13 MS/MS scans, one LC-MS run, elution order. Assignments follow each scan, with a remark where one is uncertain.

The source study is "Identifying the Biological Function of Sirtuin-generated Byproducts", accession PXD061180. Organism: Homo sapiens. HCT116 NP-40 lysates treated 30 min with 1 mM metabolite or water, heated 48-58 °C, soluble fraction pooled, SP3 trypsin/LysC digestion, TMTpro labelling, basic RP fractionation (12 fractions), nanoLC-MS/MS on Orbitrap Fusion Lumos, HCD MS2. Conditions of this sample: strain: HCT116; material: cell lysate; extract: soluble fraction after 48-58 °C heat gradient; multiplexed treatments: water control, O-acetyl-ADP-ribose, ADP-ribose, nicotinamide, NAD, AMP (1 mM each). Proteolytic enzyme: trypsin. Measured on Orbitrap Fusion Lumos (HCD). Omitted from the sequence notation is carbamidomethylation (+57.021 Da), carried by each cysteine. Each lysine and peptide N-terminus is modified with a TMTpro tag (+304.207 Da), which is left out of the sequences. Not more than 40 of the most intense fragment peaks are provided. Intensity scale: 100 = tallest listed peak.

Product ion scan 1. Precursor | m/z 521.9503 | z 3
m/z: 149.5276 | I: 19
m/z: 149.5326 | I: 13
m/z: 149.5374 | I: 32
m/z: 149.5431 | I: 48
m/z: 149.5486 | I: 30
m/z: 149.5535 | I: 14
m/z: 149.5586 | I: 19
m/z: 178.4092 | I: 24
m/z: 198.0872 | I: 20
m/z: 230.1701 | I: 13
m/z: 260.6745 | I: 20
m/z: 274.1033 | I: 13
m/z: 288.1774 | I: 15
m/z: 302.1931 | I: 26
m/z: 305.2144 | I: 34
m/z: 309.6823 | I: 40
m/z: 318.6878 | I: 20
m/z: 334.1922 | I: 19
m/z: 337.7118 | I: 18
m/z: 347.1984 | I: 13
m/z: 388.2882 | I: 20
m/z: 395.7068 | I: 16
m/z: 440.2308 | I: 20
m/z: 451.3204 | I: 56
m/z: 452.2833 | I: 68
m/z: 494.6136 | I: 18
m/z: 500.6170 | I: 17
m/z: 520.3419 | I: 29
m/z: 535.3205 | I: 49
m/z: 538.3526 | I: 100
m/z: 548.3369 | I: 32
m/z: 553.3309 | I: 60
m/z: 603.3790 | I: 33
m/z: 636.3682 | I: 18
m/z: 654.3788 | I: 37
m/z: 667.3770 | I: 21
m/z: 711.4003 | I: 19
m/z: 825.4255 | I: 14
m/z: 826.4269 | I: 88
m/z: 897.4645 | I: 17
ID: unknown

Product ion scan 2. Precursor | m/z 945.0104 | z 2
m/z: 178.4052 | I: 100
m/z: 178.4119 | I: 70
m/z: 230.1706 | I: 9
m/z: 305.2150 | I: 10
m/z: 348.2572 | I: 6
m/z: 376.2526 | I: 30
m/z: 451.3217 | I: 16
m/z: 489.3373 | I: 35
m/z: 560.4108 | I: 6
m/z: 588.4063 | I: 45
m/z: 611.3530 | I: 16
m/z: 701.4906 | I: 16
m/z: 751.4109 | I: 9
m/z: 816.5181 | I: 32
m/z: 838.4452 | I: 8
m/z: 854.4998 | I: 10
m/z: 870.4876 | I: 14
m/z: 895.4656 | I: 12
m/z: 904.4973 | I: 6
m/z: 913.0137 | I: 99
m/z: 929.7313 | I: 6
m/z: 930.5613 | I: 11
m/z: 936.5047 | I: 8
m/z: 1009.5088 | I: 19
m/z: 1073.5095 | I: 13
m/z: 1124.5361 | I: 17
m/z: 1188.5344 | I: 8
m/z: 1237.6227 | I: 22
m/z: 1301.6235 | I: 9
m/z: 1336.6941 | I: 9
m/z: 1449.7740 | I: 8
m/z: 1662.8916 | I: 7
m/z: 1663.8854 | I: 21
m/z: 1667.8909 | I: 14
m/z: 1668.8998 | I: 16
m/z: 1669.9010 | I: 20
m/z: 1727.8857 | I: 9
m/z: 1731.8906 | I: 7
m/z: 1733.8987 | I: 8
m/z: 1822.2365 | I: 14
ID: ALVIDNGSGM(+15.99)CK (confidence 99%)
Chemical formula: C67[13C]14H139N17[15N]4O25S2
Intensity explained: 58%
Protein's organism: Homo sapiens
Order not shown by the fragments: G7-M10
Peak assignments: 305.2150 (intact tag) | 348.2572 (a1+) | 376.2526 (b1+) | 451.3217 (y1+) | 489.3373 (b2+) | 560.4108 (a3+) | 588.4063 (b3+) | 611.3530 (y2+) | 701.4906 (b4+) | 751.4109 (y4-CH4SO+) | 816.5181 (b5+) | 838.4452 (y5-CH4SO+) | 895.4656 (y6-CH4SO+) | 913.0137 (parent-CH4SO++) | 930.5613 (b6+) | 936.5047 (parent-NH3++) | 1009.5088 (y7-CH4SO+) | 1073.5095 (y7+) | 1124.5361 (y8-CH4SO+) | 1188.5344 (y8+) | 1237.6227 (y9-CH4SO+) | 1301.6235 (y9+) | 1336.6941 (y10-CH4SO+) | 1449.7740 (y11-CH4SO+)

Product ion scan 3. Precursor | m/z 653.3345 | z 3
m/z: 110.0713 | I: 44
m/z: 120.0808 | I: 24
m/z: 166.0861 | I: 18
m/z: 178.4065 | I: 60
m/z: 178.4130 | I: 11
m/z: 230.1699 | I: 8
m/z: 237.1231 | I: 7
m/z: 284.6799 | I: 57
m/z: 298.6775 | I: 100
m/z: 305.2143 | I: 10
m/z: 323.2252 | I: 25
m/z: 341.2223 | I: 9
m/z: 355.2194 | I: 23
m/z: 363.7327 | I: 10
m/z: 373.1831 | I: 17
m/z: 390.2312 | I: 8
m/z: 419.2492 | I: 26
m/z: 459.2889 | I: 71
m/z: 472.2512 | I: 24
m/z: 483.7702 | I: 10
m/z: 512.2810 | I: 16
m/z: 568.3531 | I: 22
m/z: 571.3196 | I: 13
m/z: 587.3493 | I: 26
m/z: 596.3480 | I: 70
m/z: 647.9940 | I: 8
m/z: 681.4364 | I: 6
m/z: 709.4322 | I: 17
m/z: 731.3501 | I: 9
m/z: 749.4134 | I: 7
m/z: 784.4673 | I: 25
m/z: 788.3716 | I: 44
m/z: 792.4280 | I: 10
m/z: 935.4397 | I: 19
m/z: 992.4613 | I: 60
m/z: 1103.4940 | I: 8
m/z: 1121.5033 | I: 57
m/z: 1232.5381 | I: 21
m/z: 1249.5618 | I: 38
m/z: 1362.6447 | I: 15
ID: PGHLQEGFGCVVTN(-17.03)R (confidence 70%) or another sequence or form (confidence 30%)
Peak assignments: 110.0713 (imm(H)) | 120.0808 (imm(F)) | 298.6775 (b3++) | 305.2143 (intact tag) | 355.2194 (b4++) | 373.1831 (y3+) | 419.2492 (b5++) | 459.2889 (b2+) | 472.2512 (y4+) | 483.7702 (b6++) | 512.2810 (b7++) | 568.3531 (a3+) | 571.3196 (y5+) | 596.3480 (b3+) | 681.4364 (a4+) | 709.4322 (b4+) | 731.3501 (y6+) | 788.3716 (y7+) | 935.4397 (y8+) | 992.4613 (y9+) | 1103.4940 (y10-H2O+) | 1121.5033 (y10+) | 1232.5381 (y11-NH3+) | 1249.5618 (y11+) | 1362.6447 (y12+)

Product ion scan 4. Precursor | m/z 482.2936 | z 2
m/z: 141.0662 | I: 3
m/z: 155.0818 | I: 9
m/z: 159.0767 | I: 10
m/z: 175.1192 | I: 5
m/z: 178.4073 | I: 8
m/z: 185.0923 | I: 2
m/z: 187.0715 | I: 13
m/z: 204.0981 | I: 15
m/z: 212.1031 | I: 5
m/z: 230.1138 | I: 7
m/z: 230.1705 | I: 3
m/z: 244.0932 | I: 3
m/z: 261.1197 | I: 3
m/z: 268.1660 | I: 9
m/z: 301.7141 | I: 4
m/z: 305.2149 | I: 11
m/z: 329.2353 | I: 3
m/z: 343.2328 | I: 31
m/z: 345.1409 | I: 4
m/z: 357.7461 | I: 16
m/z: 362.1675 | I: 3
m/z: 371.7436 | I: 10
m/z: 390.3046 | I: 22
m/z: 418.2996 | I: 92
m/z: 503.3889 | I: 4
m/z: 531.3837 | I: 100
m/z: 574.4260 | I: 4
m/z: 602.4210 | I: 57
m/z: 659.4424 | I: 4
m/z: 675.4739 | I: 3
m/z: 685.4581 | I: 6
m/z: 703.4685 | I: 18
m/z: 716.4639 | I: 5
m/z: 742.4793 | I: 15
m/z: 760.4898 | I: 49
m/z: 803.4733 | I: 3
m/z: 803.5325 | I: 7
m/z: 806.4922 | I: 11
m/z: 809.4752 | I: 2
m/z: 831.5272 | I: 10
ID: ILATGAN (confidence 99%)
Chemical formula: C36[13C]7H75N9[15N]2O13
Intensity explained: 79%
Protein's organism: Homo sapiens
Order not shown by the fragments: none
Peak assignments: 141.0662 (int(TG-H2O)) | 159.0767 (int(TG)) | 187.0715 (y2-NH3+) | 204.0981 (y2+) | 212.1031 (int(ATG-H2O)) | 230.1138 (int(ATG)) | 244.0932 (y3-NH3+) | 261.1197 (y3+) | 305.2149 (intact tag) | 345.1409 (y4-NH3+) | 362.1675 (y4+) | 390.3046 (a1+) | 418.2996 (b1+) | 503.3889 (a2+) | 531.3837 (b2+) | 574.4260 (a3+) | 602.4210 (b3+) | 675.4739 (a4+) | 685.4581 (b4-H2O+) | 703.4685 (b4+) | 742.4793 (b5-H2O+) | 760.4898 (b5+) | 803.5325 (a6+) | 831.5272 (b6+)

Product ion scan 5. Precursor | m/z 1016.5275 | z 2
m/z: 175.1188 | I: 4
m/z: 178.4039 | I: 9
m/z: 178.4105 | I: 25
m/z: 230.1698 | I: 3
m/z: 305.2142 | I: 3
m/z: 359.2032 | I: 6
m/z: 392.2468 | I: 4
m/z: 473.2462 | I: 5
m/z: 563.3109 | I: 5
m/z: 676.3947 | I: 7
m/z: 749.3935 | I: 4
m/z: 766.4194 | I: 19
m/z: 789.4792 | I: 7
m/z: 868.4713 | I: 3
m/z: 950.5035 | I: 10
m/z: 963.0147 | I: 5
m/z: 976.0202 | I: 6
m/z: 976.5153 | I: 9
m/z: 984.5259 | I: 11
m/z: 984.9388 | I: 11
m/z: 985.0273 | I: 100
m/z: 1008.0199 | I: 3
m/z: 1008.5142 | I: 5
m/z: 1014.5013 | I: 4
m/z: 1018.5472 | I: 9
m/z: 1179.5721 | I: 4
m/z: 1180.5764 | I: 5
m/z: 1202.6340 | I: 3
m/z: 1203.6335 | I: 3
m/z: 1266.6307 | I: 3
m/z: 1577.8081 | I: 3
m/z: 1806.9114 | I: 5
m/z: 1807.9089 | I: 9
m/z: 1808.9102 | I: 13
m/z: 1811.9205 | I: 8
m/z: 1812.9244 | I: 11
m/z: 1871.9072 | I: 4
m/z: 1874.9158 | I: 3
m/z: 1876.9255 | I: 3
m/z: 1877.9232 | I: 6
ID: SGNLLNDM(+15.99)TPPVNPSR (confidence 99%)
Chemical formula: C79[13C]7H143N23[15N]2O29S
Intensity explained: 35%
Protein's organism: Homo sapiens
Order not shown by the fragments: G2-N3, N6-D7, M8-T9, P10-V12, P14-S15
Peak assignments: 175.1188 (y1+) | 305.2142 (intact tag) | 359.2032 (y3+) | 392.2468 (b1+) | 473.2462 (y4+) | 563.3109 (b3+) | 676.3947 (b4+) | 749.3935 (y7-NH3+) | 766.4194 (y7+) | 789.4792 (b5+) | 950.5035 (y9-CH4SO+) | 984.5259 (parent-CH4SO++) | 1008.0199 (parent-NH3++) | 1008.5142 (parent-NH3++ M+1) | 1014.5013 (y9+) | 1018.5472 (b7+) | 1179.5721 (y11-CH4SO+) | 1180.5764 (y11-CH4SO+ M+1) | 1202.6340 (b9-CH4SO+) | 1203.6335 (b9-CH4SO+ M+1) | 1266.6307 (b9+)

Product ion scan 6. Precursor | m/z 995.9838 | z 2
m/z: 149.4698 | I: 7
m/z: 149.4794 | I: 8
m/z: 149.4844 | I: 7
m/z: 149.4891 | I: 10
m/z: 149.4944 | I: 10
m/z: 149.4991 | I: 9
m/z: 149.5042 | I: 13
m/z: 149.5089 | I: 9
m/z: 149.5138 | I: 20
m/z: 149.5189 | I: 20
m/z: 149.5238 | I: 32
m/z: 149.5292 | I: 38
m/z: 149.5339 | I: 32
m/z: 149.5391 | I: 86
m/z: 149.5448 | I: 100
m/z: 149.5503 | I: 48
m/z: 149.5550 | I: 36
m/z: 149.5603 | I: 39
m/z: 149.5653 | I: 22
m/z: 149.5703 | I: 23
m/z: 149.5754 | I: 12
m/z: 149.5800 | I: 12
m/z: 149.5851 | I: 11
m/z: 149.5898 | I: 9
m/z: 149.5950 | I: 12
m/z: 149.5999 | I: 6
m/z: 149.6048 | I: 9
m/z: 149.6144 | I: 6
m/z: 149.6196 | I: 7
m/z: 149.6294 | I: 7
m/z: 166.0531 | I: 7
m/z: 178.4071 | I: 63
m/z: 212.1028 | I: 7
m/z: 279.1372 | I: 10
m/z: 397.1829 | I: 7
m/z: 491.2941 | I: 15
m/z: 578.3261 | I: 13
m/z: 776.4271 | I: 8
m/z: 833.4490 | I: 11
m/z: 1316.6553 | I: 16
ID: WSPTGPGTNNPNANLM(+15.99) (confidence 90%)
Chemical formula: C79[13C]7H132N22[15N]2O28S
Intensity explained: 10%
Protein's organism: Homo sapiens
Order not shown by the fragments: P3-T4, P6-N10, P11-N14
Peak assignments: 166.0531 (y1+) | 279.1372 (y2+) | 491.2941 (b1+) | 578.3261 (b2+) | 776.4271 (b4+) | 833.4490 (b5+) | 1316.6553 (b10+)

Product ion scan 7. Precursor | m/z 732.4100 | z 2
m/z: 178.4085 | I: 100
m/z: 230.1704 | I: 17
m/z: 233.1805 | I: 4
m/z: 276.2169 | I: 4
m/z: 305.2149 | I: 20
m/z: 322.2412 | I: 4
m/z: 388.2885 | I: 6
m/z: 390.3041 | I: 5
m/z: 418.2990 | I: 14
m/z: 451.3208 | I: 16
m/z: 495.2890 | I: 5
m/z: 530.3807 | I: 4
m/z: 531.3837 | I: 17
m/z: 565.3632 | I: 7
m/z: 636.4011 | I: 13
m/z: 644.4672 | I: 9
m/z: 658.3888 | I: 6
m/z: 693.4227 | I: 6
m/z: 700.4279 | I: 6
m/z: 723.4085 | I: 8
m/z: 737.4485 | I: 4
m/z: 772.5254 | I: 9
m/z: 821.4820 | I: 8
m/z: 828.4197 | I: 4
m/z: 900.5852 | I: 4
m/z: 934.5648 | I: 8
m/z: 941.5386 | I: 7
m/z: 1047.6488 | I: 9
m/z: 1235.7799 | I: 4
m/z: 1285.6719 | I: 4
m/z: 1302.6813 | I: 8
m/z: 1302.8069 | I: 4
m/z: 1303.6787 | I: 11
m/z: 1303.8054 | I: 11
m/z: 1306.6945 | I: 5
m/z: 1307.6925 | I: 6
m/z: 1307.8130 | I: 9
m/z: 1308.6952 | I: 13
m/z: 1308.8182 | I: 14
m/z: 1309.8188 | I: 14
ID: W(+31.99)GFTGQK (confidence 40%) or another sequence or form (confidence 60%)
Peak assignments: 305.2149 (intact tag) | 451.3208 (y1+) | 495.2890 (a1+) | 636.4011 (y3+) | 723.4085 (parent-H2O++) | 737.4485 (y4+) | 828.4197 (b4+) | 941.5386 (y6+)

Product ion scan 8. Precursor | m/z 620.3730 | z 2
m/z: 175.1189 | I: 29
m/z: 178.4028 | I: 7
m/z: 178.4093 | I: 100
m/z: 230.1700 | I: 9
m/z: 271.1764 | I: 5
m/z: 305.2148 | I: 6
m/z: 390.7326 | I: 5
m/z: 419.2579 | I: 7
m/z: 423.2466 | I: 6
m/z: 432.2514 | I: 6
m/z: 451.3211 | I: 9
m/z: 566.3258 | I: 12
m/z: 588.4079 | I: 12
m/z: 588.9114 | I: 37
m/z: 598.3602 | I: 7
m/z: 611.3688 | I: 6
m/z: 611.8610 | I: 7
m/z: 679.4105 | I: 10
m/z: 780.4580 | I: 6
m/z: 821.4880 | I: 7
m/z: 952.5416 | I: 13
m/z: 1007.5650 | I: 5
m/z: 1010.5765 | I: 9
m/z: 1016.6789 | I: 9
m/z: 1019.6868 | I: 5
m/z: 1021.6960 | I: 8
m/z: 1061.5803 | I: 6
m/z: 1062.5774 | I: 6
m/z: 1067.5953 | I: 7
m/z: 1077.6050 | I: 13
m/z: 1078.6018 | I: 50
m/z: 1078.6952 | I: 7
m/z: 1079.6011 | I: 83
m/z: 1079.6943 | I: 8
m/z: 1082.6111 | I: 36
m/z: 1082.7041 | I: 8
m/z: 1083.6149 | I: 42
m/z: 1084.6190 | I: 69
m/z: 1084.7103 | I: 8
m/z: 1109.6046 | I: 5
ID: NFLTTAIR (confidence 80%) or another sequence or form (confidence 20%)
Peak assignments: 175.1189 (y1+) | 271.1764 (y2-NH3+) | 305.2148 (intact tag) | 419.2579 (b1+) | 566.3258 (b2+) | 611.3688 (parent-H2O++) | 611.8610 (parent-NH3++) | 679.4105 (b3+) | 780.4580 (b4+) | 821.4880 (y7+) | 952.5416 (b6+)

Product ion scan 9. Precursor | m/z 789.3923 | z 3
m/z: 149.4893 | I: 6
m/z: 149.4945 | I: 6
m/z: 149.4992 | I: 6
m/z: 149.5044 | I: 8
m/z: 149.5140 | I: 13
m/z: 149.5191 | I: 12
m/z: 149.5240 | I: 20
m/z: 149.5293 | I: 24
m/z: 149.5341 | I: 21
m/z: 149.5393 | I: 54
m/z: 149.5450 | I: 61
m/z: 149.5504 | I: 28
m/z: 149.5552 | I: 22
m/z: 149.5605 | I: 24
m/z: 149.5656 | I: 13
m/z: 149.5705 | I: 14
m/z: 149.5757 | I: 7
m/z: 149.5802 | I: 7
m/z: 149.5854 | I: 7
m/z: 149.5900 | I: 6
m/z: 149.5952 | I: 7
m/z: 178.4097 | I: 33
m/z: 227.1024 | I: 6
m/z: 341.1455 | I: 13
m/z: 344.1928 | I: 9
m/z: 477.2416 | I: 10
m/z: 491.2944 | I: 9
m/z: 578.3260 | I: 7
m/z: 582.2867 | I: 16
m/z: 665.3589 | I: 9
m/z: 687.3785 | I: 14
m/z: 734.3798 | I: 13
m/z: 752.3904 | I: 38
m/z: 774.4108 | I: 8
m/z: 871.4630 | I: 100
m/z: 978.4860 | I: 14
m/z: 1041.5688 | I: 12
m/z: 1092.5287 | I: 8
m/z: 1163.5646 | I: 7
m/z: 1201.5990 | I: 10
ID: WSSSPENACGLPSPISTNR selected as M+2 (confidence 99%)
Chemical formula: C94[13C]7H159N27[15N]2O34S
Intensity explained: 40%
Protein's organism: Homo sapiens
Order not shown by the fragments: P5-E6, G10-L11, P14-I15, S16-R19
Peak assignments: 341.1455 (int(PEN)) | 344.1928 (y6++) | 477.2416 (y4+) | 491.2944 (b1+) | 578.3260 (b2+) | 665.3589 (b3+) | 687.3785 (y6+) | 734.3798 (b4-H2O+) | 752.3904 (b4+) | 774.4108 (y7+) | 871.4630 (y8+) | 978.4860 (b6+) | 1041.5688 (y10+) | 1092.5287 (b7+) | 1163.5646 (b8+) | 1201.5990 (y11+)

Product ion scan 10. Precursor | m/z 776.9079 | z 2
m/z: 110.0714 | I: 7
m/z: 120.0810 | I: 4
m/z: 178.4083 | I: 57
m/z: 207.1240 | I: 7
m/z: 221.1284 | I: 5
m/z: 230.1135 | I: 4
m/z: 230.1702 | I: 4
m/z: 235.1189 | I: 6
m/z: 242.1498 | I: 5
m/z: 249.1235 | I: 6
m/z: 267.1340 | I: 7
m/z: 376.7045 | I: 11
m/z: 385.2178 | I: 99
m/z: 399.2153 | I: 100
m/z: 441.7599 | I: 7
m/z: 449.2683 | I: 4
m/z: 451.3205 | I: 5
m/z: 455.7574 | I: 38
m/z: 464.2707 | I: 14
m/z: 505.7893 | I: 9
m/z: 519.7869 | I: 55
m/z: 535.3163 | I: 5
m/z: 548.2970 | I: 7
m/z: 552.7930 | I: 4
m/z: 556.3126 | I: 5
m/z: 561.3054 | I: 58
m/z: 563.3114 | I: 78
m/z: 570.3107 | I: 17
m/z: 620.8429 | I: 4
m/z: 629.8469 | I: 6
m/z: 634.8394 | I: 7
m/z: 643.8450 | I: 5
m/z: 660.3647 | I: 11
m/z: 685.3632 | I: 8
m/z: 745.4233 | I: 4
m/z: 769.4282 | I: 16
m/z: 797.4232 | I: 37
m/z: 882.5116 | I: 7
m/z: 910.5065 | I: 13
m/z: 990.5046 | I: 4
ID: GSNPHLQTFTF (confidence 99%)
Chemical formula: C65[13C]7H106N16[15N]2O20
Intensity explained: 68%
Protein's organism: Homo sapiens
Order not shown by the fragments: G1-S2, T10-F11
Peak assignments: 110.0714 (imm(H)) | 120.0810 (imm(F)) | 207.1240 (int(PH-CO)) | 230.1135 (int(QT)) | 235.1189 (int(PH)) | 242.1498 (int(LQ)) | 249.1235 (y2-H2O+) | 267.1340 (y2+) | 399.2153 (b5++) | 449.2683 (b2+) | 455.7574 (b6++) | 519.7869 (b7++) | 535.3163 (a3+) | 561.3054 (b8-H2O++) | 563.3114 (b3+) | 570.3107 (b8++) | 634.8394 (b9-H2O++) | 643.8450 (b9++) | 660.3647 (b4+) | 685.3632 (b10-H2O++) | 769.4282 (a5+) | 797.4232 (b5+) | 882.5116 (a6+) | 910.5065 (b6+) | 990.5046 (y8+)

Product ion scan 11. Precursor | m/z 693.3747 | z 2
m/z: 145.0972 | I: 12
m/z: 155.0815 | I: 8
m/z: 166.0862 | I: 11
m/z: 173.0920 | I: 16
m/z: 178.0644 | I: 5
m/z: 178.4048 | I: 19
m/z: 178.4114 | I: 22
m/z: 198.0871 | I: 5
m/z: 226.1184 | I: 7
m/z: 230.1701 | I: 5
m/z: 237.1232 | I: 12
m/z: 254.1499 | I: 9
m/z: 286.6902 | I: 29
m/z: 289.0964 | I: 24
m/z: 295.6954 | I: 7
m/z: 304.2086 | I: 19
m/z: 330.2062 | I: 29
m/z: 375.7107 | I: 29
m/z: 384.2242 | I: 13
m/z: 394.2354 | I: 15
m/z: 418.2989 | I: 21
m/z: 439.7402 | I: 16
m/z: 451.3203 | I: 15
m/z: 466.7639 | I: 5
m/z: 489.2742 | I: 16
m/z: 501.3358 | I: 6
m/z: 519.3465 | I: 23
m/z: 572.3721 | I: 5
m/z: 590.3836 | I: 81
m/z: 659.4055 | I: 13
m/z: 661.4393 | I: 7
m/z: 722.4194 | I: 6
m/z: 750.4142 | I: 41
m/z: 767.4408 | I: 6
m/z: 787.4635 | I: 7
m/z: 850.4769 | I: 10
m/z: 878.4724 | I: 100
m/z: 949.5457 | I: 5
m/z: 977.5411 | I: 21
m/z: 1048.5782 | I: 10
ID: LTACQVATAF (confidence 99%)
Chemical formula: C55[13C]7H101N13[15N]2O18S
Intensity explained: 58%
Protein's organism: Homo sapiens
Order not shown by the fragments: none
Peak assignments: 145.0972 (int(TA-CO)) | 155.0815 (int(TA-H2O)) | 166.0862 (y1+) | 173.0920 (int(TA)) | 237.1232 (y2+) | 289.0964 (int(CQ)) | 418.2989 (b1+) | 501.3358 (b2-H2O+) | 519.3465 (b2+) | 572.3721 (b3-H2O+) | 590.3836 (b3+) | 722.4194 (a4+) | 750.4142 (b4+) | 850.4769 (a5+) | 878.4724 (b5+) | 949.5457 (a6+) | 977.5411 (b6+) | 1048.5782 (b7+)

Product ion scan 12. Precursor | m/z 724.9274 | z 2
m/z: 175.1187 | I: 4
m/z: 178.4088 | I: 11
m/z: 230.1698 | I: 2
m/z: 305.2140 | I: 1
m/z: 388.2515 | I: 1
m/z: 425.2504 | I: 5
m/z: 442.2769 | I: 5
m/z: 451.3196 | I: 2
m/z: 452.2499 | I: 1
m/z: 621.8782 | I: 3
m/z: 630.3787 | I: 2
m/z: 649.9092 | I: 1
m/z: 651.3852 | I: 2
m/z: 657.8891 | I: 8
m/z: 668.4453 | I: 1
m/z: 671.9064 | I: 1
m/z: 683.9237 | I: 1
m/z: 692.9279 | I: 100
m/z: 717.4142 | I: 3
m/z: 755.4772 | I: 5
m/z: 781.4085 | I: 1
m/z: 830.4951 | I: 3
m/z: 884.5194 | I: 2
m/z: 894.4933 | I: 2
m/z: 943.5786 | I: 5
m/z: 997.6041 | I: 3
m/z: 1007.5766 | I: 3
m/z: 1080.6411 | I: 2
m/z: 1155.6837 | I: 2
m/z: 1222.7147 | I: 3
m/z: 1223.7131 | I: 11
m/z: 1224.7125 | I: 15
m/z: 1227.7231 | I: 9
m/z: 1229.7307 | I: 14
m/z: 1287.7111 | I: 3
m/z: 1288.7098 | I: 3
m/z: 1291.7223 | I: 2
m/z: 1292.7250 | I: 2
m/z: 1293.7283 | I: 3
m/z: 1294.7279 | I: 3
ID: M(+15.99)LESLLPGIR (confidence 90%)
Chemical formula: C58[13C]7H114N14[15N]2O18S
Intensity explained: 58%
Protein's organism: Homo sapiens
Order not shown by the fragments: P7-I9
Peak assignments: 175.1187 (y1+) | 305.2140 (intact tag) | 425.2504 (y4-NH3+) | 442.2769 (y4+) | 452.2499 (b1+) | 630.3787 (b3-CH4SO+) | 668.4453 (y6+) | 692.9279 (parent-CH4SO++) | 717.4142 (b4-CH4SO+) | 755.4772 (y7+) | 781.4085 (b4+) | 830.4951 (b5-CH4SO+) | 884.5194 (y8+) | 894.4933 (b5+) | 943.5786 (b6-CH4SO+) | 997.6041 (y9+) | 1007.5766 (b6+)

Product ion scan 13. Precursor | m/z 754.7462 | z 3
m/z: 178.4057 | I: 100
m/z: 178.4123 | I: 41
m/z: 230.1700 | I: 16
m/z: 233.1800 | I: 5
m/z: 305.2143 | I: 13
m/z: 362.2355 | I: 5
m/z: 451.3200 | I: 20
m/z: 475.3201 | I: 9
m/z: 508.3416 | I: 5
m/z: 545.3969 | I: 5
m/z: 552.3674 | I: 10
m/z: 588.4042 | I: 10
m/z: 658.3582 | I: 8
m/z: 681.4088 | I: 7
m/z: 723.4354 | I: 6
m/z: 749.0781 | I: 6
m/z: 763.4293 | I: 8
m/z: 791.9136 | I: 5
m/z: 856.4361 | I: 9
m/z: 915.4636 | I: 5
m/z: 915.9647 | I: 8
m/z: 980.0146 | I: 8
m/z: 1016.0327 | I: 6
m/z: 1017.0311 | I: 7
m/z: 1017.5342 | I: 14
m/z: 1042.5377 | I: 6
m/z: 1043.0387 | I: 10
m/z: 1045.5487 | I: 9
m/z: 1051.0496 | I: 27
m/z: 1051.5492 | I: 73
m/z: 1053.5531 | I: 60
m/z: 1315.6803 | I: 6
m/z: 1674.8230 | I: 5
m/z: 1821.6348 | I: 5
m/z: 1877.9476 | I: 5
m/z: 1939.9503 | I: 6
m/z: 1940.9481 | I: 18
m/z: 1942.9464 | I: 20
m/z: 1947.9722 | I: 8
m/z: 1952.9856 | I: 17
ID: GLLSQGSPLSWEETK and a sodium ion in place of a proton (+21.982 Da), position not fixed by the fragments (confidence 40%) or another sequence or form (confidence 60%)
Peak assignments: 305.2143 (intact tag) | 362.2355 (b1+) | 451.3200 (y1+) | 475.3201 (b2+) | 552.3674 (y2+) | 588.4042 (b3+) | 681.4088 (y3+) | 1315.6803 (y8+) | 1674.8230 (y12+)